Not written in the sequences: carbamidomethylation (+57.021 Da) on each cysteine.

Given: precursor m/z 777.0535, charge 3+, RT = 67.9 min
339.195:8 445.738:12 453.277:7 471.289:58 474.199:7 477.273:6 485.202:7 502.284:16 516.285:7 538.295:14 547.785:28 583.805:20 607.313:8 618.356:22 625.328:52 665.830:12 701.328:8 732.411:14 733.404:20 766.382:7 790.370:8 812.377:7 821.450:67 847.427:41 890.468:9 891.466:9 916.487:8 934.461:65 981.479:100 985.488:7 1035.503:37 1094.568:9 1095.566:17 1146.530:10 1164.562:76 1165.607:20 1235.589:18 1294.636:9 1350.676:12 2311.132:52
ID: LSTHVSPVCLAETSDNFPGGLK (confidence 99%)
Modified residues: only the fixed ones | Chemical formula: C101H161N27O34S | Calculated monoisotopic mass: 2328.1420 Da | Precursor error: -1.4 ppm | Intensity explained: 74% | Cleavages seen: 12 of 21 | Order not shown by the fragments: L1-V5, P7-V8, P18-K22
Fragment ions:
471.289 y5
618.356 y6
732.411 y7
847.427 y8
934.461 y9
1035.503 y10
1164.562 y11
1235.589 y12
538.295 b5
625.328 b6
821.450 b8
981.479 b9
1094.568 b10
547.785 b10^2
1165.607 b11
1294.636 b12
1146.530 y11-18
665.830 y13-18^2
607.313 b6-18
790.370 b15-18^2
474.199 internal CLAE

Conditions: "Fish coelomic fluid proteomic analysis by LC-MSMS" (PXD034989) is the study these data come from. The sample was digested using trypsin. Instrument = timsTOF Pro.